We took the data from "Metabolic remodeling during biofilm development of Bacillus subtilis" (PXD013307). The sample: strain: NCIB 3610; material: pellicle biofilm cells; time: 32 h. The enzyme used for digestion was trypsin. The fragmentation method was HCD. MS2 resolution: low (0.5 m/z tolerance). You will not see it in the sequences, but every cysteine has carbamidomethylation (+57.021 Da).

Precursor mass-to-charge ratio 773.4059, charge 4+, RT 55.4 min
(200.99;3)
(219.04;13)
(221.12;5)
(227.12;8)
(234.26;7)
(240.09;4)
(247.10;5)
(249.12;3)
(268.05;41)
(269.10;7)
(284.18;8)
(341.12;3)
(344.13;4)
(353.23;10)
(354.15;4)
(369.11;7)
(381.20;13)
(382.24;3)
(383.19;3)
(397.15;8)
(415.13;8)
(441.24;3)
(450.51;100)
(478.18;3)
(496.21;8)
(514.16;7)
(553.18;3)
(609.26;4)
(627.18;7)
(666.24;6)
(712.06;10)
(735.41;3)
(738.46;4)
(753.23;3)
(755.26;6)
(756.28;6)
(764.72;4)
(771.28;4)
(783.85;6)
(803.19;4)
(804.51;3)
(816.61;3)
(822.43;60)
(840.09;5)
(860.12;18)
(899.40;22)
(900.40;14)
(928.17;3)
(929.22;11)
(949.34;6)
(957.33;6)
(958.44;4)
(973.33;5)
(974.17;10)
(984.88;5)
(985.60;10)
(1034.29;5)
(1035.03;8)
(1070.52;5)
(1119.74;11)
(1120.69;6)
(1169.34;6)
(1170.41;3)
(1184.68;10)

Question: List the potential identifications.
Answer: {"DMPAVLPEGLVIGCIPEREDPRDALISK": "firm"}

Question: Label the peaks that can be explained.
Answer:
ion	m/z
a2+	219.04
y2+	234.26
b2+	247.10
b3+	344.13
b4-H2O+	397.15
b4+	415.13
y8++	450.51
b5-H2O+	496.21
b5+	514.16
b6-H2O+	609.26
b6+	627.18
y22+++	822.43
y23+++	860.12
y8+	899.40
y8+ isotope	900.40
b18++	974.17
y17++	984.88
y18++	1035.03
y20++	1119.74